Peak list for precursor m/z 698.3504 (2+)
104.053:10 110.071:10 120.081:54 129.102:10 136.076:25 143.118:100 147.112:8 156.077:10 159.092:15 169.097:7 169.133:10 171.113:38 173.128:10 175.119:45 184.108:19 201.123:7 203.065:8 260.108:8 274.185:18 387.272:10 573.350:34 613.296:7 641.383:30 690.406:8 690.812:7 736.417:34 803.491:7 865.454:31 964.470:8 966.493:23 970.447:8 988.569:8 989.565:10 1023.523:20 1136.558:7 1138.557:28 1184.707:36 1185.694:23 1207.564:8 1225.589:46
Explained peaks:
m/z 175.119: y1 +R
m/z 274.185: y2 +V
m/z 387.272: y3 +I
m/z 573.350: y4 +W
m/z 736.417: y5 +Y
m/z 865.454: y6 +E
m/z 966.493: y7 +T
m/z 1023.523: y8 +G
m/z 1138.557: y9 +D
m/z 1225.589: y10 +S
m/z 613.296: y10^2
m/z 171.113: b2 +GI
m/z 1207.564: y10-H2O
m/z 143.118: a2
m/z 173.128: internal-IS-CO
m/z 201.123: internal-IS
m/z 203.065: internal-SD
m/z 136.076: imm(Y)
m/z 159.092: imm(W)
Candidates, best first: {"GISDGTEYWIVR": "99%"}
Modified residues: none; Monoisotopic mass: 1394.6830 Da; Error: +2.3 ppm; From protein: Cathepsin Z (CTSZ, Q9UBR2); Protein positions: 249-260; Precursor neutral mass: 1394.686 Da

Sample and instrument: Organism of origin: Homo sapiens. Sample conditions: method: Q Exactive, LC-MS/MS. Fragmentation | HCD.